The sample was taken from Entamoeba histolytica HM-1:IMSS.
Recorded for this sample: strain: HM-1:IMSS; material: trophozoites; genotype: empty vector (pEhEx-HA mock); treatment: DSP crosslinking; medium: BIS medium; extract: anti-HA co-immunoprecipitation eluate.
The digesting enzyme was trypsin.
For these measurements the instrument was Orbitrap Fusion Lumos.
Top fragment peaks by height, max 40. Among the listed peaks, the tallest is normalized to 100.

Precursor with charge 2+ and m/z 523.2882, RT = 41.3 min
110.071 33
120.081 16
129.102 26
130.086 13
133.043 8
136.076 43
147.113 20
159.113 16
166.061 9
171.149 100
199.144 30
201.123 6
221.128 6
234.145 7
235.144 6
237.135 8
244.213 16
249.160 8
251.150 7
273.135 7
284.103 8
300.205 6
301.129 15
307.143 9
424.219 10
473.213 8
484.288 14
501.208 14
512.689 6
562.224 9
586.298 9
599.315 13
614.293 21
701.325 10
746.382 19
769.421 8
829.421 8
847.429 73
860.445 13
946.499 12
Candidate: VVTFDHLSK
Reliability: 0.99
Monoisotopic mass: 1044.5604 Da
Intensity explained: 63%
Bonds covered: 7 of 8
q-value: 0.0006
Source protein: F-actin-capping protein subunit alpha (EHI_033740, C4M3N6)
Protein's organism: Entamoeba histolytica
Order not fixed by the main ion series: H6-L7
Fragment matches: imm H at 110.07, imm F at 120.08, y1-H2O at 129.10, y1-NH3 at 130.09, y1 at 147.11, a2 at 171.15, b2 at 199.14, int. VT at 201.12, y2 at 234.15, int. HL at 251.15, y7²⁺ at 424.22, y4 at 484.29, int. TFDH at 501.21, y5 at 599.32, y6 at 746.38, y7-H2O at 829.42, y7 at 847.43, y8 at 946.50